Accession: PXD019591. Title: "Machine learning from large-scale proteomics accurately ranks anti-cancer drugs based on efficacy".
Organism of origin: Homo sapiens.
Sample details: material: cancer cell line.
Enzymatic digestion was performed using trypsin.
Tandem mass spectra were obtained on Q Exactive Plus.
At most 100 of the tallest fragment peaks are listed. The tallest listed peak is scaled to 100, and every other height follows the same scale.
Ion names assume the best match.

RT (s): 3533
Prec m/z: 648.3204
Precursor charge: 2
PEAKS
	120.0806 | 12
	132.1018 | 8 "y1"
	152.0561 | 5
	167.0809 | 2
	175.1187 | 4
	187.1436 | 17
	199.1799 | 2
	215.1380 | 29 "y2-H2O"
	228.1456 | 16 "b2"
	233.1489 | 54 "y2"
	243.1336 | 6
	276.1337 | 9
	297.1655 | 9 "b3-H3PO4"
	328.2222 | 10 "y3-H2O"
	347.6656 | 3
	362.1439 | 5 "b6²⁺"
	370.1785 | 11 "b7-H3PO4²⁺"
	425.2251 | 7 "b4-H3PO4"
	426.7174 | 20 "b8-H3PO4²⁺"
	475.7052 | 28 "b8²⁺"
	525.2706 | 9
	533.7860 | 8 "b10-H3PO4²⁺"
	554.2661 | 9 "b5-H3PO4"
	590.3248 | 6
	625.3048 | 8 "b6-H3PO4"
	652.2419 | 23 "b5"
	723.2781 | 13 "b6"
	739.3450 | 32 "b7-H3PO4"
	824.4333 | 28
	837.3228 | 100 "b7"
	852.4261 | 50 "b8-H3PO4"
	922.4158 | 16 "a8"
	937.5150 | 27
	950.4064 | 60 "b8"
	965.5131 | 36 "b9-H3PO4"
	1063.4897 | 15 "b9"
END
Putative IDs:
- RAS[Phospho]QEANLLTL - 99%
Calculated monoisotopic mass: 1294.6282 Da
Precursor mass error: -1.5 ppm
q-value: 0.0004
From protein: Mitotic deacetylase-associated SANT domain protein (MIDEAS, Q6PJG2)
Measured neutral mass: 1294.626 Da
Termini: one end was not made by the enzyme
Residues whose order the peaks leave open: R1-A2, S3-E5